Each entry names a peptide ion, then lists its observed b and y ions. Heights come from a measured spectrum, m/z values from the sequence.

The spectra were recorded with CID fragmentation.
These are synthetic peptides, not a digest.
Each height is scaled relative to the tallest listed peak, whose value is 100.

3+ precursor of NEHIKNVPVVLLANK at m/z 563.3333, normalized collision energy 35
244.093/8 <b2>
261.156/7 <y2>
311.669/2 <b5²⁺>
329.218/3 <y6²⁺>
332.193/16 <y3>
368.690/6 <b6²⁺>
378.753/2 <y7²⁺>
381.152/10 <b3>
418.225/53 <b7²⁺>
427.279/100 <y8²⁺>
445.277/33 <y4>
466.751/29 <b8²⁺>
476.813/6 <y9²⁺>
494.236/20 <b4>
516.285/63 <b9²⁺>
533.835/3 <y10²⁺>
558.361/17 <y5>
597.882/10 <y11²⁺>
622.331/41 <b5>
654.424/13 <y12²⁺>
657.429/81 <y6>
678.904/20 <b12²⁺>
714.422/12 <b13²⁺>
722.954/37 <y13²⁺>
736.374/5 <b6>
756.498/28 <y7>
771.444/11 <b14²⁺>
787.475/2 <y14²⁺>
835.442/76 <b7>
853.551/99 <y8>
952.619/2 <y9>
1031.563/2 <b9>
1066.662/1 <y10>

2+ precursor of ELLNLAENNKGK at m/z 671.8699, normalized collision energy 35
204.134/12 <y2>
243.134/37 <b2>
356.218/65 <b3>
437.243/11 <y8²⁺>
446.272/20 <y4>
470.261/6 <b4>
494.265/31 <y9²⁺>
550.807/85 <y10²⁺>
560.315/31 <y5>
570.306/3 <b10²⁺>
583.345/3 <b5>
598.817/3 <b11²⁺>
607.349/20 <y11²⁺>
654.382/49 <b6>
783.425/6 <b7>
873.479/3 <y8>
897.468/6 <b8>
987.522/100 <y9>
1100.606/11 <y10>
1139.605/20 <b10>
1196.627/9 <b11>
1213.690/1 <y11>

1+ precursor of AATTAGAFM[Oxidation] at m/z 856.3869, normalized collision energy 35
313.122/14 <y2>
345.177/17 <b4>
384.159/11 <y3>
416.214/48 <b5>
441.180/16 <y4>
473.235/1 <b6>
512.217/2 <y5>
544.273/100 <b7>
691.341/49 <b8>
714.313/20 <y7>
785.350/2 <y8>

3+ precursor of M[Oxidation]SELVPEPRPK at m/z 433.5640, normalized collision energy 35
235.075/7 <b2>
244.166/2 <y2>
249.163/28 <y4²⁺>
362.211/100 <y6²⁺>
364.117/7 <b3>
400.267/2 <y3>
468.287/13 <y8²⁺>
477.201/16 <b4>
497.319/45 <y4>
532.809/26 <y9²⁺>
576.270/38 <b5>
626.362/4 <y5>
723.415/21 <y6>
802.365/2 <b7>

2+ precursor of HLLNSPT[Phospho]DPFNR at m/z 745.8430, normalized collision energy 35
251.150/18 <b2>
289.162/1 <y2>
364.234/3 <b3>
415.166/1 <y6²⁺>
436.230/3 <y3>
478.277/9 <b4>
507.208/1 <y8²⁺>
528.232/1 <b9²⁺>
533.283/100 <y4>
564.229/1 <y9²⁺>
565.309/12 <b5>
620.772/2 <y10²⁺>
648.310/23 <y5>
662.362/3 <b6>
677.314/3 <y11²⁺>
829.324/4 <y6>
843.376/3 <b7>
926.377/7 <y7>
958.403/37 <b8>
1013.409/5 <y8>
1127.452/8 <y9>
1240.536/13 <y10>
1316.567/2 <b11>

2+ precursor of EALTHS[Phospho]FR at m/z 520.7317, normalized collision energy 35
175.119/40 <y1>
201.087/21 <b2>
276.642/7 <b5²⁺>
313.626/6 <y4²⁺>
314.171/10 <b3>
322.187/100 <y2>
360.142/2 <b6²⁺>
364.150/28 <y5²⁺>
415.219/14 <b4>
420.692/76 <y6²⁺>
433.676/13 <b7²⁺>
456.210/56 <y7²⁺>
489.186/87 <y3>
552.278/13 <b5>
626.245/54 <y4>
719.276/25 <b6>
727.292/41 <y5>
840.376/8 <y6>
866.344/8 <b7>
911.414/7 <y7>

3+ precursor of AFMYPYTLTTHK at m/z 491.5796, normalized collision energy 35
219.113/8 <b2>
350.153/2 <b3>
480.761/6 <y8²⁺>
562.293/19 <y9²⁺>
627.813/100 <y10²⁺>
701.347/3 <y11²⁺>
960.515/2 <y8>

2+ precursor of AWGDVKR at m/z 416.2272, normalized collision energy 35
175.119/3 <y1>
258.124/28 <b2>
259.158/3 <y4²⁺>
287.669/7 <y5²⁺>
303.214/3 <y2>
315.145/1 <b3>
380.709/30 <y6²⁺>
402.282/9 <y3>
430.172/2 <b4>
517.309/5 <y4>
529.241/2 <b5>
574.331/100 <y5>

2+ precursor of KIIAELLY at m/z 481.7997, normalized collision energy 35
182.081/43 <y1>
242.186/15 <b2>
295.165/15 <y2>
355.270/3 <b3>
391.263/13 <b7²⁺>
408.249/13 <y3>
426.307/20 <b4>
537.292/17 <y4>
555.350/22 <b5>
608.329/3 <y5>
668.434/20 <b6>
721.413/21 <y6>
781.518/100 <b7>

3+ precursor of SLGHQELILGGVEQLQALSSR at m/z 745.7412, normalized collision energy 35
262.151/8 <y2>
326.656/3 <b6²⁺>
331.185/3 <y6²⁺>
349.183/34 <y3>
383.198/3 <b7²⁺>
387.727/2 <y7²⁺>
395.204/1 <b4>
439.740/2 <b8²⁺>
451.756/3 <y8²⁺>
462.267/21 <y4>
496.282/4 <b9²⁺>
516.278/6 <y9²⁺>
523.262/4 <b5>
524.793/3 <b10²⁺>
533.304/30 <y5>
553.304/11 <b11²⁺>
565.812/2 <y10²⁺>
594.323/10 <y11²⁺>
602.838/10 <b12²⁺>
622.833/7 <y12²⁺>
652.305/6 <b6>
661.363/33 <y6>
667.359/19 <b13²⁺>
679.375/15 <y13²⁺>
731.388/27 <b14²⁺>
735.917/6 <y14²⁺>
765.389/6 <b7>
774.447/22 <y7>
787.930/39 <b15²⁺>
792.459/5 <y15²⁺>
851.960/41 <b16²⁺>
856.981/5 <y16²⁺>
878.473/18 <b8>
887.478/44 <b17²⁺>
902.505/16 <y8>
921.010/4 <y17²⁺>
944.020/100 <b18²⁺>
987.536/45 <b19²⁺>
989.539/3 <y18²⁺>
991.557/10 <b9>
1018.050/7 <y19²⁺>
1031.052/9 <b20²⁺>
1031.548/24 <y9>
1048.579/4 <b10>
1074.592/3 <y20²⁺>
1105.600/4 <b11>
1130.616/3 <y10>
1187.638/3 <y11>
1204.668/3 <b12>
1244.659/4 <y12>
1333.711/1 <b13>

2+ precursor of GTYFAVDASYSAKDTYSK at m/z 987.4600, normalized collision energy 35
322.140/4 <b3>
397.208/5 <y3>
469.208/4 <b4>
498.256/22 <y4>
531.759/5 <y9²⁺>
540.245/12 <b5>
575.275/6 <y10²⁺>
610.793/2 <y11²⁺>
613.283/18 <y5>
639.314/7 <b6>
668.307/4 <y12²⁺>
717.841/12 <y13²⁺>
738.836/5 <b14²⁺>
741.378/17 <y6>
753.360/13 <y14²⁺>
754.341/12 <b7>
789.360/6 <b15²⁺>
812.415/21 <y7>
825.378/3 <b8>
826.894/22 <y15²⁺>
870.891/6 <b16²⁺>
899.447/69 <y8>
908.425/22 <y16²⁺>
912.410/35 <b9>
914.407/19 <b17²⁺>
958.949/18 <y17²⁺>
1062.510/40 <y9>
1075.473/3 <b10>
1149.542/69 <y10>
1162.505/4 <b11>
1220.579/87 <y11>
1233.542/3 <b12>
1335.606/100 <y12>
1361.637/5 <b13>
1434.675/53 <y13>
1476.664/25 <b14>
1505.712/25 <y14>
1577.712/4 <b15>
1652.780/6 <y15>
1740.775/14 <b16>
1827.807/6 <b17>

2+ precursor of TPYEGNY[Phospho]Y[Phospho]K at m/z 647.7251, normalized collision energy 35
199.108/2 <b2>
362.171/13 <b3>
374.111/1 <y4²⁺>
390.142/10 <y2>
402.622/3 <y5²⁺>
467.143/2 <y6²⁺>
491.214/27 <b4>
548.235/6 <b5>
548.675/83 <y7²⁺>
597.201/92 <y8²⁺>
633.172/14 <y3>
662.278/3 <b6>
747.215/8 <y4>
804.237/100 <y5>
905.308/7 <b7>
933.279/9 <y6>
1096.342/28 <y7>
1148.337/7 <b8>
1193.395/2 <y8>